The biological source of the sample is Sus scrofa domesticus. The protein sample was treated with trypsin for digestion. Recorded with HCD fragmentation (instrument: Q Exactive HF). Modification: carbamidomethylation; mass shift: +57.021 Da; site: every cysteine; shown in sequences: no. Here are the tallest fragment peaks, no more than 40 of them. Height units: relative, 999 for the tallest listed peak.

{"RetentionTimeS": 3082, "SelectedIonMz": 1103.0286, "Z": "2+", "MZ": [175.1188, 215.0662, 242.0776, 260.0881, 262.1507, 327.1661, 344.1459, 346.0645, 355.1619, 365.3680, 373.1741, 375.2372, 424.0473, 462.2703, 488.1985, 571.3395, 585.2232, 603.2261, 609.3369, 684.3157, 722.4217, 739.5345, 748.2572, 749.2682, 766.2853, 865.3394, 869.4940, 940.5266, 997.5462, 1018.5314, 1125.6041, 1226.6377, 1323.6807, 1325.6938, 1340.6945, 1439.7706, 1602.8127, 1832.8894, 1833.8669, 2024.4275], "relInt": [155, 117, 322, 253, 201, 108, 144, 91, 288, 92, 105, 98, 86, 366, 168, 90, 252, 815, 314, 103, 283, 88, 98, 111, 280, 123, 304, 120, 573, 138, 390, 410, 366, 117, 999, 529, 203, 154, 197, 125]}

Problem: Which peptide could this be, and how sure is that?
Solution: GDSLDDYVNTQGAFLFSLSR
Estimated confidence: 99%
Lower-ranked matches: none

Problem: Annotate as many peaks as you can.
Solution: {"175.1188": "y1", "262.1507": "y2", "375.2372": "y3", "462.2703": "y4", "609.3369": "y5", "722.4217": "y6", "869.4940": "y7", "940.5266": "y8", "997.5462": "y9", "1125.6041": "y10", "1226.6377": "y11", "1340.6945": "y12", "1439.7706": "y13", "1602.8127": "y14", "1832.8894": "y16", "260.0881": "b3", "373.1741": "b4", "488.1985": "b5", "603.2261": "b6", "766.2853": "b7", "1323.6807": "y12-NH3", "242.0776": "b3-H2O", "355.1619": "b4-H2O", "585.2232": "b6-H2O", "344.1459": "internal-LDD"}

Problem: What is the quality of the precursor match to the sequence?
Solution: +1.8 ppm, based on a calculated m/z of 1103.0266.

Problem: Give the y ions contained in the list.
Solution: y1, y2, y3, y4, y5, y6, y7, y8, y9, y10, y11, y12, y13, y14 and y16.

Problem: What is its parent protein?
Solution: Plasminogen (PLG, P06867), residues 19 to 38; the same sequence is also encoded elsewhere (other genes: 25).

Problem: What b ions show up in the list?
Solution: b3, b4, b5, b6 and b7.